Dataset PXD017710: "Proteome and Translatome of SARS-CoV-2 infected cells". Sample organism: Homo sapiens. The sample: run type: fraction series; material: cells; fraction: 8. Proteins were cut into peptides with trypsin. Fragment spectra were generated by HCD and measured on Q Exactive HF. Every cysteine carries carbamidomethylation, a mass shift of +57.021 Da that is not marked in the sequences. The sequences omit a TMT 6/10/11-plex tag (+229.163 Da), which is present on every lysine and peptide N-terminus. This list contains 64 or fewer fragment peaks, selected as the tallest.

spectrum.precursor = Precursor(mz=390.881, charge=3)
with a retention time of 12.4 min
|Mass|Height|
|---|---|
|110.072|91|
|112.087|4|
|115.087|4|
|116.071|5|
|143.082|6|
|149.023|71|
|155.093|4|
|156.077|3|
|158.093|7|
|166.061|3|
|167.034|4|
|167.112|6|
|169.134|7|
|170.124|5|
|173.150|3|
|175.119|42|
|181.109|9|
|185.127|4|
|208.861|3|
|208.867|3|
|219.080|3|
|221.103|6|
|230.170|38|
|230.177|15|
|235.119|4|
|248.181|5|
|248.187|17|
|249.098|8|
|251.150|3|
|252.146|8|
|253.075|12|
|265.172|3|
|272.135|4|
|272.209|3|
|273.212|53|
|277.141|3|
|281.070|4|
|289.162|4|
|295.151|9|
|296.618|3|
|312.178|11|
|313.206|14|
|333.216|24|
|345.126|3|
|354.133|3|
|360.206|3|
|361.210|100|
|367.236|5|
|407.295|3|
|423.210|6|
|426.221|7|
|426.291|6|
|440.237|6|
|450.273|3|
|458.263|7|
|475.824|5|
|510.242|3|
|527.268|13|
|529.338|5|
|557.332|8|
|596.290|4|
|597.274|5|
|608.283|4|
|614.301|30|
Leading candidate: MPVSSQHR
Match probability: 0.99
Elemental formula: C46[13C]4H84N15[15N]O14S
Calculated monoisotopic mass: 1169.6178 Da
Intensity explained: 54%
Bond coverage: 7 of 7
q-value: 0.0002
Protein match: RAF proto-oncogene serine/threonine-protein kinase (RAF1, P04049)
Position in protein: 224-231
Protein's organism: Homo sapiens
Ions assigned:
175.119 y1
312.178 y2
440.237 y3
527.268 y4
614.301 y5
361.210 b1
458.263 b2
557.332 b3
158.093 y1-NH3
295.151 y2-NH3
423.210 y3-NH3
510.242 y4-NH3
596.290 y5-H2O
597.274 y5-NH3
333.216 a1
529.338 a3
110.072 immonium H
112.087 immonium R-NH3
230.170 intact tag